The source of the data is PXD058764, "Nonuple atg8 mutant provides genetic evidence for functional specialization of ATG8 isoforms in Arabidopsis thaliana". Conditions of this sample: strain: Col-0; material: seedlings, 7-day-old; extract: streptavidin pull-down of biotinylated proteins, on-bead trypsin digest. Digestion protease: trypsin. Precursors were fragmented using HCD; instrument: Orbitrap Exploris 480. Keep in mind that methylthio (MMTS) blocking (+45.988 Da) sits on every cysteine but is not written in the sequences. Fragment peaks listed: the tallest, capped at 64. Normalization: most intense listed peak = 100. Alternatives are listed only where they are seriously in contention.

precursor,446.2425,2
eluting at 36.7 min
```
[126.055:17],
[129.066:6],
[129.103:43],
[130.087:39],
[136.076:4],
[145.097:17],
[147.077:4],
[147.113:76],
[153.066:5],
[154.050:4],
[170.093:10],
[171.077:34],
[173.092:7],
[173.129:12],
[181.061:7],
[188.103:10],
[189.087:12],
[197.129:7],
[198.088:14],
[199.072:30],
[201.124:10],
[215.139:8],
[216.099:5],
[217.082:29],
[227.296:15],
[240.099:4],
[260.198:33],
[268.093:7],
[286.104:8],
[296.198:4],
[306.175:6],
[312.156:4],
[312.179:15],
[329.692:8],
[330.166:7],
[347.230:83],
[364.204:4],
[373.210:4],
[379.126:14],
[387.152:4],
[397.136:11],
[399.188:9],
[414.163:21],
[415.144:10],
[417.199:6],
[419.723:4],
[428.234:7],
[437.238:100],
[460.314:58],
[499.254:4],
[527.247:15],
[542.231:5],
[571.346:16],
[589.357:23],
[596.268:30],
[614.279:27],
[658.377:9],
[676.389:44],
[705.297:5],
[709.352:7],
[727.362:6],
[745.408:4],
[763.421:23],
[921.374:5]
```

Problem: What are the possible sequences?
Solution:
* QSSEISLK (0.99)

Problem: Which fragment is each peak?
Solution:
y1 147.113
y2 260.198
y3 347.230
y4 460.314
y5 589.357
y6 676.389
y7 763.421
b2 216.099
y1-H2O 129.103
y1-NH3 130.087
y5-H2O 571.346
y6-H2O 658.377
y6-H2O²⁺ 329.692
y7-H2O 745.408
y7-H2O²⁺ 373.210
b2-H2O 198.088
b2-NH3 199.072
b3-NH3 286.104
b4-H2O 414.163
b4-NH3 415.144
b5-H2O 527.247
b6-H2O 614.279
b7-H2O 727.362
a2 188.103
precursor-H2O²⁺ 437.238
internal-IS-CO 173.129
internal-SE-CO 189.087
internal-IS 201.124
internal-SE 217.082
internal-SEI-H2O 312.156
internal-SEI 330.166
internal-SSEI 417.199

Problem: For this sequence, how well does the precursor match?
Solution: The error is -0.5 ppm relative to the theoretical m/z of 446.2427.

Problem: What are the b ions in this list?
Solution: b2.

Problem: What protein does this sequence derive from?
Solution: Pathogenesis-related homeodomain protein (PRH, P48785), residues 609 to 616; the same sequence is also encoded elsewhere (other genes: 3).